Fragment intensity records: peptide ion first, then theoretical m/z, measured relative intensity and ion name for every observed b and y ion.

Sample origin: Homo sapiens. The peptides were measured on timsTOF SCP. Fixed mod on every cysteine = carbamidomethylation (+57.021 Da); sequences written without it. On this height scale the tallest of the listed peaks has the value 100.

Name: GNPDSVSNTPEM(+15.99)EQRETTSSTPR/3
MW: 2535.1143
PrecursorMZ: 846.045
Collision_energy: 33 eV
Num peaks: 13
471.1834 32 b5
517.7649 58 y9^2+
547.2834 17 y5
570.2518 32 b6
648.3311 17 y6
784.3545 57 y13^2+
832.8809 47 y14^2+
883.4047 48 y15^2+
940.4261 57 y16^2+
983.9422 36 y17^2+
1033.4764 100 y18^2+
1076.9924 21 y19^2+
1183.0322 56 y21^2+

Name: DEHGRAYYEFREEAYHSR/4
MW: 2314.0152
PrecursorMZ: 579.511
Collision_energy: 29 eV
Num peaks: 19
262.1510 33 y2
382.1357 48 b3
399.2099 100 y3
415.1830 64 b7^2+
439.1572 68 b4
496.7147 92 b8^2+
561.2360 58 b9^2+
562.2732 34 y4
595.2583 53 b5
597.7861 91 y9^2+
633.3104 45 y5
662.3074 48 y10^2+
666.2954 60 b6
743.8391 67 y11^2+
762.3529 24 y6
829.3588 33 b7
860.8893 28 y13^2+
877.3819 5 b14^2+
891.3955 66 y7

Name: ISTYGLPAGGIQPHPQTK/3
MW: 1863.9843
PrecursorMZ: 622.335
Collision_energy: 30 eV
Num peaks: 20
302.1711 20 b3
473.2718 44 y4
474.7667 10 y8^2+
522.2559 32 b5
531.7881 78 y10^2+
567.3067 26 y11^2+
610.3307 20 y5
615.8331 100 y12^2+
635.3399 47 b6
672.3751 54 y13^2+
700.8859 34 y14^2+
707.3835 39 y6
782.4175 23 y15^2+
832.9414 49 y16^2+
835.4421 32 y7
876.4574 58 y17^2+
917.4727 14 b10
1062.5691 4 y10
1133.6062 24 y11
1230.6589 24 y12

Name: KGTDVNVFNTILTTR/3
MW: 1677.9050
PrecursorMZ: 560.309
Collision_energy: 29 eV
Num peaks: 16
287.1714 58 b3
357.6927 71 b7^2+
377.2143 68 y3
431.2269 34 b8^2+
490.2984 71 y4
501.2668 48 b5
538.7722 65 b10^2+
603.3824 85 y5
615.3097 100 b6
696.8777 29 y12^2+
704.4301 67 y6
714.3781 60 b7
818.4730 27 y7
861.4465 61 b8
975.4894 53 b9
1076.5371 37 b10

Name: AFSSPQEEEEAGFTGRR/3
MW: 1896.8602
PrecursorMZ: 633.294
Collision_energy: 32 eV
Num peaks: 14
306.1448 88 b3
382.7117 70 y7^2+
393.1768 48 b4
511.7543 64 y9^2+
576.2756 79 y10^2+
640.7969 69 y11^2+
704.8262 45 y12^2+
753.3526 81 y13^2+
764.4162 39 y7
796.8686 51 y14^2+
840.3846 100 y15^2+
913.9188 62 y16^2+
1022.5014 48 y9
1151.5439 53 y10

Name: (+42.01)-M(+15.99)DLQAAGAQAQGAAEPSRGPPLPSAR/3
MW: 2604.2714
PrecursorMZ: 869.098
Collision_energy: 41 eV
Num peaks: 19
305.0802 61 b2
418.1642 97 b3
546.2228 100 b4
567.8226 100 y11^2+
617.2599 66 b5
688.2971 36 b6
703.3810 66 y14^2+
731.8917 55 y15^2+
745.3185 39 b7
795.9210 81 y16^2+
816.3557 51 b8
831.4395 98 y17^2+
895.4688 57 y18^2+
959.4981 61 y20^2+
995.0167 41 y21^2+
1030.5353 77 y22^2+
1094.5646 6 y23^2+
1200.5314 28 b12
1208.6200 26 y25^2+

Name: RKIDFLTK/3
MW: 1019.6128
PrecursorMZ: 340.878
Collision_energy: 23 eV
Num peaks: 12
248.1605 43 y2
257.1608 42 b4^2+
285.2033 31 b2
330.6950 44 b5^2+
361.2445 35 y3
398.2874 24 b3
508.3130 32 y4
513.3143 100 b4
623.3399 24 y5
660.3828 44 b5
736.4240 25 y6
773.4669 7 b6